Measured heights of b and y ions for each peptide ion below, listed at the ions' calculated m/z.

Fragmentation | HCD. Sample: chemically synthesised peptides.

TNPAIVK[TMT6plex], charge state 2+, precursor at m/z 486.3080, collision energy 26
216.098 16 b2
313.151 3 b3
376.276 21 y1
378.763 100 y5++
384.188 12 b4
435.784 1 y6++
475.344 51 y2
497.272 4 b5
588.428 27 y3
596.340 1 b6
659.465 8 y4
756.518 18 y5

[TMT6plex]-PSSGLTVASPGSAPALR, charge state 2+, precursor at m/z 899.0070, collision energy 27
175.119 100 y1
288.203 14 y2
414.255 34 b2
456.293 36 y4
501.287 42 b3
527.330 15 y5
558.308 25 b4
614.362 15 y6
671.383 63 y7
768.436 82 y8
772.440 50 b6
855.468 60 y9
871.509 77 b7
926.505 79 y10
942.546 73 b8
1025.574 30 y11
1029.578 79 b9
1126.621 39 y12
1183.652 17 b11
1239.706 7 y13
1270.684 17 b12
1296.727 27 y14
1341.721 28 b13
1383.759 14 y15
1622.895 15 b16

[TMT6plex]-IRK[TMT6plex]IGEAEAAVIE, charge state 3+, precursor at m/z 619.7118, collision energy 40
148.060 22 y1
261.145 22 y2
578.384 9 b6++
613.903 5 b7++
678.424 70 b8++
713.943 100 b9++
749.461 87 b10++
798.995 10 b11++

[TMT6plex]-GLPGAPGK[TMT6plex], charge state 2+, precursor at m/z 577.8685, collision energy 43
287.192 100 b1
376.276 20 y1
378.234 1 y6++
400.276 62 b2
433.297 10 y2
497.328 2 b3
530.350 91 y3
554.350 18 b4
601.387 10 y4
625.387 17 b5
658.409 10 y5
755.461 40 y6
868.545 2 y7

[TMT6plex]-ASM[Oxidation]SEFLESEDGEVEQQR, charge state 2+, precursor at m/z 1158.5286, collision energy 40
175.119 27 y1
301.207 33 b1
303.178 7 y2
388.239 27 b2
431.236 24 y3
535.275 3 b3
560.279 7 y4
622.307 1 b4
659.347 36 y5
751.349 7 b5
788.390 3 y6
845.411 100 y7
898.418 7 b6
960.438 11 y8
1011.502 3 b7
1089.481 5 y9
1140.544 2 b8
1176.513 17 y10
1305.555 8 y11
1418.639 7 y12
1565.708 8 y13
1694.750 5 y14
1781.782 3 y15

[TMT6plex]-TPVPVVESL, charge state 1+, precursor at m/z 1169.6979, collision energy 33
219.134 4 y2
331.218 55 b1
428.271 4 b2
447.245 3 y4
527.339 100 b3
546.313 3 y5
624.392 5 b4
643.366 36 y6
723.460 36 b5
822.529 21 b6
839.487 11 y8
951.571 19 b7
1038.603 11 b8

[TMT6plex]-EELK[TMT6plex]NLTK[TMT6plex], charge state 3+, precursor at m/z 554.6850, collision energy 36
359.213 54 b1
376.276 100 y1
477.323 76 y2
479.802 52 b4++
488.255 73 b2
536.824 68 b5++
587.900 77 y6++
590.407 48 y3
593.366 67 b6++
601.339 68 b3
643.890 45 b7++
652.421 93 y7++
704.450 63 y4
1072.640 9 b5